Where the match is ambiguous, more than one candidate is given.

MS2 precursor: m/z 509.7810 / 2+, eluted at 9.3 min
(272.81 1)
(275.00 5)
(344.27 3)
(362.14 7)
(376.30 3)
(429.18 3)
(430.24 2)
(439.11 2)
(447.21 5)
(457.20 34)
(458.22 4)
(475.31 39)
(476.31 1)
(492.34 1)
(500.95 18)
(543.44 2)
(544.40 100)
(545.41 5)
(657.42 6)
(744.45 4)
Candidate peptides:
1) C[Carbamidomethyl]NSLPAK[TMT6plex]	99%
Mods: carbamidomethylation on C1 and a TMT 6/10/11-plex tag on K7; Monoisotopic mass: 1017.5480 Da; Matched intensity: 90%; Backbone bonds with an ion: 4 of 6; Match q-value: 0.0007; Neutral mass: 1017.547 Da
Annotation: 275.00: b2 | 362.14: b3 | 376.30: y1 | 457.20: b4-H2O | 475.31: b4 | 476.31: b4 M+1 | 500.95: precursor-H2O 2+ | 544.40: y3 | 545.41: y3 M+1 | 657.42: y4 | 744.45: y5

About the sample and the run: Species in the dataset: Homo sapiens and Mus musculus. The sample: material: sorted blood reticulocytes; method: TMT multiplexed, SPS-MS3 with FAIMS; fraction: BPRP fraction 09. Digestion protease: trypsin. Spectra were acquired by CID fragmentation. Fragments were measured at unit resolution, so match them within 0.5 m/z.